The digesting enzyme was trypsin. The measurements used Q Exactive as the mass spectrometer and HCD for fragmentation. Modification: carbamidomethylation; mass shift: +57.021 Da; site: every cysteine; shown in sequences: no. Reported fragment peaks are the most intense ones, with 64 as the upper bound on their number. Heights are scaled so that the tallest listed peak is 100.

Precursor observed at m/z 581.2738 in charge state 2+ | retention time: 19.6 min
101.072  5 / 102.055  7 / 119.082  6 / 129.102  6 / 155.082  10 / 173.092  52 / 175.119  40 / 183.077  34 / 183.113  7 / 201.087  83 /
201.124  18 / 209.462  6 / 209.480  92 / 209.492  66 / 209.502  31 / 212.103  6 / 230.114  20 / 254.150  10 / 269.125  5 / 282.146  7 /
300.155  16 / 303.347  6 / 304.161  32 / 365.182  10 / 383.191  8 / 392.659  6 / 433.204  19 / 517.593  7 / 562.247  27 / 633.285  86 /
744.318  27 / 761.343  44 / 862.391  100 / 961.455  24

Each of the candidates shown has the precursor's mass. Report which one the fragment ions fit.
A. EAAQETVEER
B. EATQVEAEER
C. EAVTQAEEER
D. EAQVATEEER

(C)
Matched b and y ions stand at 5 for A, 6 for B, 10 for C and 6 for D.

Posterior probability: 99%
Assignments:
y1	175.119
y2	304.161
y3	433.204
y4	562.247
y5	633.285
y6	761.343
y7	862.391
y8	961.455
b2	201.087
b3	300.155
y6-NH3	744.318
b2-H2O	183.077
b3-H2O	282.146
b4-H2O	383.191
a1	102.055
a2	173.092
internal-VT-H2O	183.113
internal-VT	201.124
internal-TQ-H2O	212.103
internal-TQ	230.114
immonium Q	101.072